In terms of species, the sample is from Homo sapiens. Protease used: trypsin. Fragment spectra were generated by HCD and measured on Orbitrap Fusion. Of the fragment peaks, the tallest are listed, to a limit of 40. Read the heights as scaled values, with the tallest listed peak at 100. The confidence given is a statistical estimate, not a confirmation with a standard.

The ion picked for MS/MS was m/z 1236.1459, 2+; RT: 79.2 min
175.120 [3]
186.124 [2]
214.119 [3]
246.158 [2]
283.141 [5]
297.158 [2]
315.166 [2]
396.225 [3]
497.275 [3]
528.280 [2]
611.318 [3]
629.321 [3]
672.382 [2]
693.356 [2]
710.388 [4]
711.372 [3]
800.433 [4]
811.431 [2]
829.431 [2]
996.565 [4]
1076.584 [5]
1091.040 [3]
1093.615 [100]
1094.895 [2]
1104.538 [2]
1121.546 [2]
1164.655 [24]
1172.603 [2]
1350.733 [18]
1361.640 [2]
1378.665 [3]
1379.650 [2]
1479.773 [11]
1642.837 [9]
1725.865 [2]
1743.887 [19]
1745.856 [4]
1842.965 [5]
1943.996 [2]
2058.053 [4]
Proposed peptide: NVSINTVTYEWAPPVQNQALAR [99%]
Monoisotopic mass: 2470.2605 Da; Cleavages seen: 15 of 21; Source protein: Testin (TES, Q9UGI8); Protein positions: 103-124; Organism: Homo sapiens; Measured neutral mass: 2470.277 Da; Order taken from the database: N1-V2, S3-I4, P14-V15, N17-L20
Peaks accounted for: 175.120 -> y1; 186.124 -> a2; 214.119 -> b2; 246.158 -> y2; 283.141 -> b3-H2O; 297.158 -> int(SIN-H2O); 315.166 -> int(SIN); 396.225 -> b4-H2O; 528.280 -> b5; 611.318 -> b6-H2O; 629.321 -> b6; 672.382 -> y6; 710.388 -> b7-H2O; 711.372 -> b7-NH3; 800.433 -> y7; 811.431 -> b8-H2O; 829.431 -> b8; 996.565 -> y9; 1076.584 -> y10-NH3; 1093.615 -> y10; 1104.538 -> b10-NH3; 1121.546 -> b10; 1164.655 -> y11; 1350.733 -> y12; 1361.640 -> b12-NH3; 1378.665 -> b12; 1479.773 -> y13; 1642.837 -> y14; 1725.865 -> y15-H2O; 1743.887 -> y15; 1842.965 -> y16; 1943.996 -> y17; 2058.053 -> y18